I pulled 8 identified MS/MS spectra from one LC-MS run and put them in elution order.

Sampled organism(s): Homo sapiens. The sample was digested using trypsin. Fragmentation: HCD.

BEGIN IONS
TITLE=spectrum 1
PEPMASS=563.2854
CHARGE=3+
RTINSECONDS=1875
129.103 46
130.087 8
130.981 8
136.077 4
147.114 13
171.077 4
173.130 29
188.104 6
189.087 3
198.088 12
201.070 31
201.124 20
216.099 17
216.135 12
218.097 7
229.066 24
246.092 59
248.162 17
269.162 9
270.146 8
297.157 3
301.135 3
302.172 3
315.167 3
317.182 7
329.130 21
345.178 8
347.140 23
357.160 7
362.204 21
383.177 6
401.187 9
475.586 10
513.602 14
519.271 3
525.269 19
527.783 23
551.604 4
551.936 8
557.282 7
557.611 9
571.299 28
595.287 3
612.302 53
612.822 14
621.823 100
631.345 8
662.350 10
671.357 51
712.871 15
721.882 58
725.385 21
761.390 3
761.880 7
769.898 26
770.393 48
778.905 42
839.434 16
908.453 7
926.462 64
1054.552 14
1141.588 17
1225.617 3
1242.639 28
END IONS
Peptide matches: {"MNTVTSKSNLSYNTK": 0.99}
Calculated monoisotopic mass: 1686.8247 Da
Precursor mass error: +5.7 ppm
Assigned peaks: 129.103 y1-H2O; 130.087 y1-NH3; 136.077 imm(Y); 147.114 y1; 171.077 TS-H2O internal; 173.130 TV-CO internal; 188.104 NT-CO internal; 189.087 TS internal; 198.088 NT-H2O internal; 201.124 TV internal; 216.099 NT internal; 216.135 SK internal; 218.097 a2; 229.066 b2-NH3; 246.092 b2; 248.162 y2; 297.157 NTV-H2O internal; 302.172 TVT internal; 315.167 NTV internal; 317.182 TSK internal; 329.130 b3-H2O; 345.178 y3-NH3; 347.140 b3; 362.204 y3; 519.271 y9-NH3++; 525.269 y4; 527.783 y9++; 557.282 p-H2O+++; 557.611 p-NH3+++; 571.299 y10++; 612.302 y5; 612.822 y11-H2O++; 621.823 y11++; 662.350 y12-H2O++; 671.357 y12++; 712.871 y13-H2O++; 721.882 y13++; 725.385 y6; 769.898 y14-H2O++; 770.393 y14-NH3++; 778.905 y14++; 839.434 y7; 908.453 y8-H2O; 926.462 y8; 1054.552 y9; 1141.588 y10; 1225.617 y11-NH3; 1242.639 y11

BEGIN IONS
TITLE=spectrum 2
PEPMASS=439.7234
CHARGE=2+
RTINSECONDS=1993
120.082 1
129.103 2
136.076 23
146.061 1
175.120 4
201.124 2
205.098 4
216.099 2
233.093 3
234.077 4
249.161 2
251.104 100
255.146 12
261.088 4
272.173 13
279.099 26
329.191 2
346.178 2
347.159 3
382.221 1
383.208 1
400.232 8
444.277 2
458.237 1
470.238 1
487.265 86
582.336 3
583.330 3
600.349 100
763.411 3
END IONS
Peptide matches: {"N(deam)YLSQPR": 0.99}
Calculated monoisotopic mass: 877.4294 Da
Precursor mass error: +3.3 ppm
Assigned peaks: 136.076 imm(Y); 175.120 y1; 201.124 LS internal; 216.099 SQ internal; 251.104 a2; 255.146 y2-NH3; 261.088 b2-H2O; 272.173 y2; 279.099 b2; 382.221 y3-H2O; 383.208 y3-NH3; 400.232 y3; 470.238 y4-NH3; 487.265 y4; 582.336 y5-H2O; 600.349 y5; 763.411 y6

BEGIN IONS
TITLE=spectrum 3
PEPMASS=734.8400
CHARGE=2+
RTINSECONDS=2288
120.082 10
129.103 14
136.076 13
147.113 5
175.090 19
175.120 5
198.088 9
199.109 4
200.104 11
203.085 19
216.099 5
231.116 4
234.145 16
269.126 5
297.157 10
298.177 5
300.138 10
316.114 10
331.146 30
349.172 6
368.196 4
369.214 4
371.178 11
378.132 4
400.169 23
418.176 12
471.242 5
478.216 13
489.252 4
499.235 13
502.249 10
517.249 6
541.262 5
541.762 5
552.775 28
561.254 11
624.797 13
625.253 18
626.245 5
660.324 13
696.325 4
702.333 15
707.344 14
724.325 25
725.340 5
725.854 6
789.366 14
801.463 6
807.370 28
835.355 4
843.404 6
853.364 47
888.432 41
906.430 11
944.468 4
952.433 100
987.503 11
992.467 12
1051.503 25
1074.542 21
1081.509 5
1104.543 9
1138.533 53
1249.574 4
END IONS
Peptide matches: {"MAQSVVEVM(ox)EDSK": 0.99}
Calculated monoisotopic mass: 1467.6585 Da
Precursor mass error: +4.7 ppm
Assigned peaks: 129.103 y1-H2O; 147.113 y1; 175.090 a2; 198.088 QS-H2O internal; 200.104 AQ internal; 203.085 b2; 216.099 QS internal; 234.145 y2; 331.146 b3; 349.172 y3; 400.169 b4-H2O; 418.176 b4; 478.216 y4; 489.252 a5; 499.235 b5-H2O; 517.249 b5; 561.254 y10-NH3++; 624.797 y11-H2O++; 625.253 y5; 660.324 y6-CH4SO; 724.325 y6; 789.366 y7-CH4SO; 835.355 y7-H2O; 853.364 y7; 888.432 y8-CH4SO; 952.433 y8; 987.503 y9-CH4SO; 1051.503 y9; 1074.542 y10-CH4SO; 1138.533 y10; 1249.574 y11-NH3

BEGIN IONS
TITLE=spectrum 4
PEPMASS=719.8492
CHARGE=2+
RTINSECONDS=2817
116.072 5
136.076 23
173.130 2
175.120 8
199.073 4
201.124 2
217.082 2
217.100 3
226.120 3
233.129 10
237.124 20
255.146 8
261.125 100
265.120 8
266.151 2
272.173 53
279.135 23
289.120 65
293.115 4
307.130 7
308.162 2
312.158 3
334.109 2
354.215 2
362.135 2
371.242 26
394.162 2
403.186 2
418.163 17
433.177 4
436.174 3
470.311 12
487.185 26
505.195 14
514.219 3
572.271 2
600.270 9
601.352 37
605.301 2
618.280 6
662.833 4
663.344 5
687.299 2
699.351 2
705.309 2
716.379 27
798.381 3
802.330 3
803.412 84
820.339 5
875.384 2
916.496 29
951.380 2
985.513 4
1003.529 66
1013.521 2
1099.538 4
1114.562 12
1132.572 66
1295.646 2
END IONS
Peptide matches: {"(ac)-TYESLSDMVVPR": 0.99}
Calculated monoisotopic mass: 1437.6810 Da
Precursor mass error: +2.0 ppm
Assigned peaks: 116.072 a1; 136.076 imm(Y); 173.130 SL-CO internal; 175.120 y1; 199.073 ES-H2O internal; 201.124 SL internal; 217.082 ES internal; 255.146 y2-NH3; 265.120 YE-CO internal; 272.173 y2; 279.135 a2; 289.120 b2-H2O; 293.115 YE internal; 307.130 b2; 334.109 SDM internal; 354.215 y3-NH3; 371.242 y3; 403.186 SLSD internal; 418.163 b3-H2O; 433.177 SDMV internal; 436.174 b3; 470.311 y4; 505.195 b4-H2O; 601.352 y5; 618.280 b5-H2O; 699.351 y6-NH3; 705.309 b6-H2O; 716.379 y6; 803.412 y7; 820.339 b7-H2O; 916.496 y8; 951.380 b8-H2O; 985.513 y9-H2O; 1003.529 y9; 1114.562 y10-H2O; 1132.572 y10; 1295.646 y11

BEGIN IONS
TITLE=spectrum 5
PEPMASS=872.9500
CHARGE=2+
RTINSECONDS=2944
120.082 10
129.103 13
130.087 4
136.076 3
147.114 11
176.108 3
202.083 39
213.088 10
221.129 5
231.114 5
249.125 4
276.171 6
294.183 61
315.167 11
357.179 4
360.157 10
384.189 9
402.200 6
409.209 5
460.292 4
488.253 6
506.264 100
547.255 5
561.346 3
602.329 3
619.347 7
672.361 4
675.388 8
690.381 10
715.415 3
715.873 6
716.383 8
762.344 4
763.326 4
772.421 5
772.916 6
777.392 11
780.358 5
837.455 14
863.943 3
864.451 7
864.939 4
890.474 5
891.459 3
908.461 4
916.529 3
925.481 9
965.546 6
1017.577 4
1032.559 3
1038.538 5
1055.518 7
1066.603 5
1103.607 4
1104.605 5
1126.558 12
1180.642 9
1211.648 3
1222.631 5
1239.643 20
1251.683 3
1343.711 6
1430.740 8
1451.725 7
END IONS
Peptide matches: {"SNLSYNTKFAIPDFK": 0.99}
Calculated monoisotopic mass: 1743.8832 Da
Precursor mass error: +1.3 ppm
Assigned peaks: 120.082 imm(F); 129.103 y1-H2O; 130.087 y1-NH3; 136.076 imm(Y); 147.114 y1; 202.083 b2; 213.088 PD internal; 276.171 y2-H2O; 294.183 y2; 315.167 b3; 360.157 PDF internal; 384.189 b4-H2O; 402.200 b4; 409.209 y3; 460.292 KFAI internal; 488.253 y4-H2O; 506.264 y4; 547.255 b5-H2O; 619.347 y5; 672.361 y11++; 690.381 y6; 715.873 y12++; 762.344 b7-H2O; 763.326 b7-NH3; 772.421 y13++; 772.916 y13++ M+1; 780.358 b7; 837.455 y7; 863.943 p-H2O++; 965.546 y8; 1055.518 b9; 1066.603 y9; 1126.558 b10; 1180.642 y10; 1211.648 a11; 1239.643 b11; 1343.711 y11; 1430.740 y12; 1451.725 b13

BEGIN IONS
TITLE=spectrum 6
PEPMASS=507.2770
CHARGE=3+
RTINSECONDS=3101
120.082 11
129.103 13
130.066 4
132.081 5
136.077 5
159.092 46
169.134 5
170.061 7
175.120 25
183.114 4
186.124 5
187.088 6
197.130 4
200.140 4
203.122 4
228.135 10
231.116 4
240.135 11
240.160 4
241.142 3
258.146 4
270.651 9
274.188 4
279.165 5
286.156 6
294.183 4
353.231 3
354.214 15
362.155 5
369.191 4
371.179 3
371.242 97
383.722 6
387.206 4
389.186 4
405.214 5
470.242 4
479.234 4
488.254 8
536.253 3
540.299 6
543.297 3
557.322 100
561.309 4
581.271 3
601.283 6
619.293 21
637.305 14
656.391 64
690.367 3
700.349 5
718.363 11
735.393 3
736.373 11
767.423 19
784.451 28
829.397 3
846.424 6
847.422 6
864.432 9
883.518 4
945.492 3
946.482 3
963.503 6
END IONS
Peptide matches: {"EKFTMVQVWPVR": 0.99}
Calculated monoisotopic mass: 1518.8017 Da
Precursor mass error: +4.9 ppm
Assigned peaks: 120.082 imm(F); 159.092 imm(W); 169.134 PV-CO internal; 175.120 y1; 186.124 y3++; 197.130 PV internal; 200.140 VQ-CO internal; 203.122 MV-CO internal; 228.135 VQ internal; 231.116 MV internal; 240.135 b2-H2O; 258.146 b2; 270.651 y4-NH3++; 274.188 y2; 279.165 y4++; 286.156 VW internal; 353.231 y3-H2O; 354.214 y3-NH3; 371.242 y3; 387.206 b3-H2O; 405.214 b3; 479.234 FTMV internal; 488.254 b4-H2O; 540.299 y4-NH3; 557.322 y4; 619.293 b5-H2O; 637.305 b5; 656.391 y5; 718.363 b6-H2O; 736.373 b6; 767.423 y6-NH3; 784.451 y6; 846.424 b7-H2O; 847.422 b7-H2O M+1; 864.432 b7; 883.518 y7; 945.492 b8-H2O; 946.482 b8-NH3; 963.503 b8

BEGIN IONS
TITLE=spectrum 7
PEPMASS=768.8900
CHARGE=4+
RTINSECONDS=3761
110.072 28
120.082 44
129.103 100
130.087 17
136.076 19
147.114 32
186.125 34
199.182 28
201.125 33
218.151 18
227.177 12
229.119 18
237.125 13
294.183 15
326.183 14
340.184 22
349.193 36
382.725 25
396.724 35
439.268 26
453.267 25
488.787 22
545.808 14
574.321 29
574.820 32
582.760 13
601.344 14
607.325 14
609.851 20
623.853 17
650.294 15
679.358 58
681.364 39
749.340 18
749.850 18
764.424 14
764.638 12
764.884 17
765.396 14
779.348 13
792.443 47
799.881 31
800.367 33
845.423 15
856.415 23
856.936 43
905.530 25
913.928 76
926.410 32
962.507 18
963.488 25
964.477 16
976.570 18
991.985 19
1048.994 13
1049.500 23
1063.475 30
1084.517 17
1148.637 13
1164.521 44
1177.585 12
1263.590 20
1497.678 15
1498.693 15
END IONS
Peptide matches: {"GKVQEHLLANGVDLTSFVTHFEWDMAK": 0.99}
Calculated monoisotopic mass: 3071.5175 Da
Precursor mass error: +4.4 ppm
Assigned peaks: 110.072 imm(H); 120.082 imm(F); 129.103 y1-H2O; 130.087 y1-NH3; 147.114 y1; 186.125 b2; 199.182 LL-CO internal; 201.125 y2-NH3; 218.151 y2; 227.177 LL internal; 229.119 DL internal; 340.184 b6++; 349.193 y3; 396.724 b7++; 453.267 b8++; 488.787 b9++; 545.808 b10++; 574.321 b11++; 574.820 b11++ M+1; 582.760 y9++; 623.853 b12++; 650.294 y5; 679.358 b6; 681.364 b13++; 749.340 y12++; 764.638 p-NH3++++; 764.884 p-NH3++++ M+1; 765.396 b21+++; 779.348 y6; 792.443 b7; 799.881 y13++; 856.415 y14++; 905.530 b8; 913.928 y15++; 926.410 y7; 976.570 b9; 991.985 y17++; 1048.994 y18++; 1049.500 y18++ M+1; 1063.475 y8; 1084.517 y19++; 1164.521 y9; 1263.590 y10; 1497.678 y12; 1498.693 y12 M+1

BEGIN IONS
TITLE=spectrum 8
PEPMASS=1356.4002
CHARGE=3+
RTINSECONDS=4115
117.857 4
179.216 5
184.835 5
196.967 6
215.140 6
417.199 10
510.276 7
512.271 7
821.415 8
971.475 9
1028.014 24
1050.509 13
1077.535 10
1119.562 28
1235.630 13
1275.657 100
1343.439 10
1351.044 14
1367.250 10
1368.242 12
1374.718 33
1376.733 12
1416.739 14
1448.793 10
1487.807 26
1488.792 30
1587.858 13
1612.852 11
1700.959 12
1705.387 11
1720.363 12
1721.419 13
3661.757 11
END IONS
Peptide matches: {"TLSDIVSKEDFVLDSEYLVTLLVIVPKPNYSQWQK": 0.90}
Calculated monoisotopic mass: 4066.1555 Da
Precursor mass error: +5.7 ppm
Assigned peaks: 215.140 b2; 417.199 b4; 512.271 b5-H2O; 971.475 b17++; 1028.014 b18++; 1050.509 y8; 1119.562 b20-NH3++; 1235.630 b11; 1275.657 y10; 1367.250 y23++; 1374.718 y11; 1487.807 y12